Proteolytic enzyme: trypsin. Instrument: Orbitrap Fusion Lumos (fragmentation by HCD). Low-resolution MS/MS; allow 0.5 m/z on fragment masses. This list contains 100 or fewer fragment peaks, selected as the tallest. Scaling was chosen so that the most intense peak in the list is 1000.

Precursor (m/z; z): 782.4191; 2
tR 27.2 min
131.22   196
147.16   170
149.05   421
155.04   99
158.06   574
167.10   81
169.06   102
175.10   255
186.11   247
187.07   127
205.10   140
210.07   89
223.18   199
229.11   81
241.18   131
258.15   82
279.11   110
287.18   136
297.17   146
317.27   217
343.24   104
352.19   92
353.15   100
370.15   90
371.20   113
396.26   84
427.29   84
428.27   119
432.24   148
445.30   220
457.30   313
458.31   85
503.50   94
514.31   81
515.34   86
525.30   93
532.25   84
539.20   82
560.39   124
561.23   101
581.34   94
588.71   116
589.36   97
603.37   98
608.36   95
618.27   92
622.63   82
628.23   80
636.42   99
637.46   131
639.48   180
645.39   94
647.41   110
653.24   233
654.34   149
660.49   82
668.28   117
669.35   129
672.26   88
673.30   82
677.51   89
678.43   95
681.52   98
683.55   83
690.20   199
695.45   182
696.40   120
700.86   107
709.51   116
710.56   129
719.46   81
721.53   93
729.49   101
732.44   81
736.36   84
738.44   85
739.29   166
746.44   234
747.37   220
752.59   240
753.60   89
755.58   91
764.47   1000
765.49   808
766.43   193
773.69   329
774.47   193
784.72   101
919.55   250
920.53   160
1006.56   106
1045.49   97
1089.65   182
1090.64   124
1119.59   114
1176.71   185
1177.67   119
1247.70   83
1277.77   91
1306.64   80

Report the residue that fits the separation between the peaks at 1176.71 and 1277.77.
A gap of 101.06 fits threonine (T), residue mass 101.05.

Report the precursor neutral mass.
1562.824 Da [(m/z − 1.00728) × 2].

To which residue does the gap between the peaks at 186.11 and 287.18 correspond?
Subtraction gives 101.07, which matches the residue mass of threonine (T) (101.05).

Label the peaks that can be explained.
y1+ +K (147.16), y3+ +GL (317.27), y4+ +Q (445.30), y6+ +HI (695.45), y8+ +HS (919.55), y10+ +GI (1089.65), y11+ +S (1176.71), y12+ +T (1277.77), y12++ (639.48), b2+ +AN (186.11), b3+ +T (287.18), b6+ +TSG (532.25), b7+ +I (645.39), b10+ +HSH (1006.56), b11+ +I (1119.59), b12+ +Q (1247.70), y4-H2O+ (427.29), y4-NH3+ (428.27), y6-NH3+ (678.43), b2-NH3+ (169.06), b4-H2O+ (370.15), b4-NH3+ (371.20), b5-H2O+ (457.30), b6-H2O+ (514.31), b6-NH3+ (515.34), a2+ (158.06), b8-H2O+ or y7-H2O+ (764.47), parent-H2O++ (773.69), y8+ isotope (920.53), y10+ isotope (1090.64), y11+ isotope (1177.67)

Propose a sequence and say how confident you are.
  ANTTSGIHSHIQGLK (very high, 99%)